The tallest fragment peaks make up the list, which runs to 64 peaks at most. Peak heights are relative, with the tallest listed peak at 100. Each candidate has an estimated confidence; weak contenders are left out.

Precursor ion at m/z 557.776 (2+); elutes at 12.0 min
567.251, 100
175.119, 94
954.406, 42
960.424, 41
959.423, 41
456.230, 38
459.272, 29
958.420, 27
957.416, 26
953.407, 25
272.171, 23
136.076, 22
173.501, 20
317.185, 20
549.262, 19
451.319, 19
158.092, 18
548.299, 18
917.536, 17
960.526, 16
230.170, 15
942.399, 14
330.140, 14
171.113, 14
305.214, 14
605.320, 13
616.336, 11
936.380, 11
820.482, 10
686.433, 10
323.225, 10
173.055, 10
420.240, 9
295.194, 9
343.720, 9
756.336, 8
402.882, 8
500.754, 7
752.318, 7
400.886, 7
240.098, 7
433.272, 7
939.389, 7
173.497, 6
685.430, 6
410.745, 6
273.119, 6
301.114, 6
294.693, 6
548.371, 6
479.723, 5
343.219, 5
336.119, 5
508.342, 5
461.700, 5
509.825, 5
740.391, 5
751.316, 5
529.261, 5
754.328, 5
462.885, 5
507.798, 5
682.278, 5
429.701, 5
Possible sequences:
1. [TMTpro]-QDGYGDR - 90%
Elemental formula: C40[13C]7H72N12[15N]2O17; Calculated mass: 1113.5375 Da; Matched intensity: 34%; Backbone bonds with an ion: 4 of 6; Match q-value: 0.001; Observed mass: 1113.537 Da; Order not fixed by the main ion series: Y4-D6
Peak identities:
y5 567.251
y1 175.119
immonium Y 136.076
parent-NH3++ 549.262
y1-NH3 158.092
b2 548.299
y3-NH3 330.140
tag ion 305.214
b3 605.320
b1 433.272
y2-NH3 273.119
int DGY 336.119
y6 682.278

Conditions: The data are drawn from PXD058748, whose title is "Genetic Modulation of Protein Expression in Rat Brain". Species sampled: Rattus norvegicus. Conditions of this sample: material: whole brain. Digestion protease: trypsin. Mass spectrometer Orbitrap Fusion, fragmentation HCD.